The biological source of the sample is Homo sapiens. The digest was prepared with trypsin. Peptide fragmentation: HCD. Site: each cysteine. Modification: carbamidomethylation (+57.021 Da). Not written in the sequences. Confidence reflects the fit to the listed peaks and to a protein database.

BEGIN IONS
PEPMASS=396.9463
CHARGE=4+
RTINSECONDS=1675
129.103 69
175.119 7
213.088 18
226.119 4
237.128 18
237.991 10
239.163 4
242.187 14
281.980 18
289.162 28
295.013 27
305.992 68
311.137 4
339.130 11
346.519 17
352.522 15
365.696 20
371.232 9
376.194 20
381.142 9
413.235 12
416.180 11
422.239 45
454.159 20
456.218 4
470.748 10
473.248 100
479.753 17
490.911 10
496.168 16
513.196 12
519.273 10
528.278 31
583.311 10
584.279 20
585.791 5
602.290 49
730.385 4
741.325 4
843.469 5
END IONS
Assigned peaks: 175.119 is y1+, 289.162 is y2+, 376.194 is y3+, 473.248 is y4+, 237.128 is y4++, 602.290 is y5+, 730.385 is y6+, 365.696 is y6++, 843.469 is y7+, 422.239 is y7++, 479.753 is y8++, 528.278 is y9++, 352.522 is y9+++, 585.791 is y10++, 490.911 is y13+++, 456.218 is y4-NH3+, 584.279 is y5-H2O+, 413.235 is y7-H2O++, 470.748 is y8-H2O++, 519.273 is y9-H2O++, 513.196 is b5-NH3+, 213.088 is int(DP), 242.187 is int(LK), 371.232 is int(LKE), 416.180 is int(GDKD), 583.311 is int(PDLKE)
First choice: NGDKDPDLKEPSNR - very high, 99%
Monoisotopic mass: 1583.7540 Da | Precursor mass error: +1.3 ppm | Protein match: AT-rich interactive domain-containing protein 4B (ARID4B, Q4LE39) | Species: Homo sapiens